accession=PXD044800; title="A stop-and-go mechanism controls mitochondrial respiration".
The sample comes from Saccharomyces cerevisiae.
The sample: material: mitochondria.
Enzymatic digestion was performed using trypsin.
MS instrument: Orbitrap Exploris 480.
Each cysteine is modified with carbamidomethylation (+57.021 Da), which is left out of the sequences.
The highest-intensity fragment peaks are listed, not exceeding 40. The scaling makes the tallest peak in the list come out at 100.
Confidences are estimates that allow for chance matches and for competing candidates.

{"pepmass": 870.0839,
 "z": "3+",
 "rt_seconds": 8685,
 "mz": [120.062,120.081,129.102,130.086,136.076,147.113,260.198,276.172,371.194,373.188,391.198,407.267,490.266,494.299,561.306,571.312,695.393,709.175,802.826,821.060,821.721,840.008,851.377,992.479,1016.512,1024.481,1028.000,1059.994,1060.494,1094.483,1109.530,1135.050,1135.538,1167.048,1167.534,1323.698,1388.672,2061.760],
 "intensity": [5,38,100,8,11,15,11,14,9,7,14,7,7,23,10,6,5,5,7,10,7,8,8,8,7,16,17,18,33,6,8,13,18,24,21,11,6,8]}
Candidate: FKDVAGCDEAKEEIM[Oxidation]EFVSFLK 90%
Mods: oxidation on M15
Molecular formula: C116H178N26O38S2
Precursor error: +2.4 ppm
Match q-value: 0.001
Taxon: Saccharomyces cerevisiae
Observed mass: 2607.230 Da
Order not shown by the fragments: G6-I14, M15-V18
Peaks accounted for: 120.081 is imm(F); 129.102 is y1-H2O; 130.086 is y1-NH3; 147.113 is y1; 260.198 is y2; 276.172 is b2; 373.188 is b3-H2O; 391.198 is b3; 407.267 is y3; 490.266 is b4; 494.299 is y4; 561.306 is b5; 821.060 is y21^3; 992.479 is y17-CH4SO^2; 1016.512 is y8; 1024.481 is y17^2; 1028.000 is y18-CH4SO^2; 1059.994 is y18^2; 1060.494 is y18^2 M+1; 1109.530 is y19^2; 1167.048 is y20^2